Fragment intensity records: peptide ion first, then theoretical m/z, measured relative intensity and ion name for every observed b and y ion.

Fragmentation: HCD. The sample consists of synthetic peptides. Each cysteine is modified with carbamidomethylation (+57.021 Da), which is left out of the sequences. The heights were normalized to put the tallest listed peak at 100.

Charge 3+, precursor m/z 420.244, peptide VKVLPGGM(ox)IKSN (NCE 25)
  [133.061, 5] y1
  [220.093, 4] y2
  [228.171, 12] b2
  [304.657, 8] y5²⁺
  [326.213, 4] b7²⁺
  [327.239, 6] b3
  [333.168, 8] y6²⁺
  [348.188, 16] y3
  [361.679, 1] y7²⁺
  [399.731, 4] b8²⁺
  [410.205, 100] y8²⁺
  [440.323, 22] b4
  [461.272, 33] y4
  [466.747, 7] y9²⁺
  [563.836, 1] b11²⁺
  [580.329, 19] y11²⁺
  [594.397, 5] b6
  [608.307, 10] y5
  [651.419, 19] b7
  [665.329, 8] y6
  [722.350, 20] y7
  [798.454, 5] b8
  [819.403, 11] y8

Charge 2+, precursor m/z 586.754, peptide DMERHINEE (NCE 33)
  [148.060, 26] y1
  [247.075, 8] b2
  [277.103, 8] y2
  [321.148, 17] y5²⁺
  [335.142, 23] b5²⁺
  [376.117, 3] b3
  [391.146, 12] y3
  [391.684, 24] b6²⁺
  [448.706, 100] b7²⁺
  [463.720, 5] y7²⁺
  [504.230, 10] y4
  [513.227, 45] b8²⁺
  [529.240, 10] y8²⁺
  [532.218, 26] b4
  [641.289, 13] y5
  [669.277, 86] b5
  [782.361, 52] b6
  [797.390, 9] y6
  [896.404, 22] b7
  [926.433, 25] y7
  [1025.447, 2] b8

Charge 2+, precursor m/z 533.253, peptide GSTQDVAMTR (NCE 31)
  [145.061, 4] b2
  [175.119, 8] y1
  [276.167, 13] y2
  [407.207, 23] y3
  [410.703, 5] y7²⁺
  [461.227, 5] y8²⁺
  [478.244, 70] y4
  [489.194, 2] b5
  [577.313, 49] y5
  [692.340, 100] y6
  [820.398, 37] y7
  [921.446, 8] y8

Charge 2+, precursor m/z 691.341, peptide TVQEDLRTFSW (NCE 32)
  [201.123, 45] b2
  [205.097, 62] y1
  [292.129, 46] y2
  [329.182, 10] b3
  [439.198, 4] y3
  [696.346, 18] y5
  [809.430, 66] y6
  [842.437, 9] b7
  [924.457, 44] y7
  [943.484, 8] b8
  [1053.500, 66] y8
  [1090.553, 16] b9
  [1177.585, 15] b10
  [1181.559, 100] y9

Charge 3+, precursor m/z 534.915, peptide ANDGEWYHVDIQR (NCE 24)
  [175.119, 2] y1
  [186.087, 26] b2
  [301.114, 9] b3
  [303.178, 2] y2
  [384.212, 13] y6²⁺
  [416.262, 5] y3
  [465.743, 20] y7²⁺
  [531.289, 9] y4
  [558.783, 48] y8²⁺
  [623.304, 16] y9²⁺
  [630.357, 8] y5
  [651.815, 53] y10²⁺
  [709.328, 100] y11²⁺
  [714.813, 2] b12²⁺
  [766.350, 19] y12²⁺
  [767.416, 8] y6
  [930.479, 3] y7

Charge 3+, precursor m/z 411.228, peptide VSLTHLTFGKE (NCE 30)
  [148.060, 49] y1
  [187.108, 30] b2
  [276.155, 34] y2
  [333.177, 42] y3
  [416.222, 62] y7²⁺
  [466.745, 75] y8²⁺
  [480.245, 31] y4
  [523.287, 24] y9²⁺
  [566.803, 100] y10²⁺
  [581.293, 46] y5
  [694.377, 63] y6
  [831.436, 37] y7
  [932.484, 32] y8

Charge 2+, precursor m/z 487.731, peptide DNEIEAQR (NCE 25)
  [175.119, 6] y1
  [230.077, 32] b2
  [303.178, 6] y2
  [308.674, 1] y5²⁺
  [359.120, 40] b3
  [373.196, 1] y6²⁺
  [374.215, 27] y3
  [430.217, 2] y7²⁺
  [472.204, 7] b4
  [503.257, 100] y4
  [601.246, 2] b5
  [616.341, 55] y5
  [745.384, 36] y6

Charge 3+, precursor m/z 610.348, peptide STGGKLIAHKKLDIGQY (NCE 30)
  [182.081, 82] y1
  [189.087, 36] b2
  [303.130, 4] b4
  [310.140, 14] y2
  [367.161, 8] y3
  [431.225, 7] b5
  [433.248, 7] b9²⁺
  [480.245, 4] y4
  [497.296, 14] b10²⁺
  [544.309, 56] b6
  [551.306, 5] y9²⁺
  [561.343, 6] b11²⁺
  [586.825, 4] y10²⁺
  [617.885, 13] b12²⁺
  [657.393, 15] b7
  [675.399, 51] b13²⁺
  [699.909, 6] y12²⁺
  [728.430, 22] b8
  [731.941, 61] b14²⁺
  [760.451, 67] b15²⁺
  [763.956, 4] y13²⁺
  [792.467, 9] y14²⁺
  [820.978, 72] y15²⁺
  [824.481, 100] b16²⁺
  [836.451, 9] y7
  [865.489, 12] b9
  [871.502, 5] y16²⁺
  [964.546, 9] y8
  [993.584, 6] b10
  [1101.605, 2] y9
  [1172.642, 4] y10